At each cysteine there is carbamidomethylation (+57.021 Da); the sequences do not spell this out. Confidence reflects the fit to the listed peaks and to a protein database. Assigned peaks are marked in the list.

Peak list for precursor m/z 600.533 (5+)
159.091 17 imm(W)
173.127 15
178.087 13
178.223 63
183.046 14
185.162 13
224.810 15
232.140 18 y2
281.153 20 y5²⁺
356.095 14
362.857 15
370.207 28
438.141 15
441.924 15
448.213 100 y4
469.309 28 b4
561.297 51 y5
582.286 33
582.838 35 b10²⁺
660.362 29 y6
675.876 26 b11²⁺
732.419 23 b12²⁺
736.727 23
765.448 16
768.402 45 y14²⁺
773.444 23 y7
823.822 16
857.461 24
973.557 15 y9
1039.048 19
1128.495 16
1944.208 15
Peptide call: KINIKPQVDQWIFDDGKSIIVLSEGR (confidence 90%)
Intensity explained: 53%; Bonds covered: 10 of 25; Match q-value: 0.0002; Order not fixed by the main ion series: K1-I4, K5-Q10, F13-K17, S18-I19, S23-E24, G25-R26

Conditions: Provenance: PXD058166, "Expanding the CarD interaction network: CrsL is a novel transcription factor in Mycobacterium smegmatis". The sample was taken from Mycolicibacterium smegmatis. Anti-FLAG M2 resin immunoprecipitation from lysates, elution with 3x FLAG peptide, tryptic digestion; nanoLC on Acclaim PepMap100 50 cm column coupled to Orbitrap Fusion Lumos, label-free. The sample: material: cells; genotype: CarD-FLAG; treatment: anhydrotetracycline induction; dose: 1 ng/mL anhydrotetracycline; time: stationary phase (24 h); medium: Middlebrook 7H9 with 0.2% glycerol and 0.05% Tween 80; extract: anti-FLAG immunoprecipitation eluate. Peptides were produced with trypsin as the protease. How were the spectra acquired? On Orbitrap Fusion Lumos, using HCD.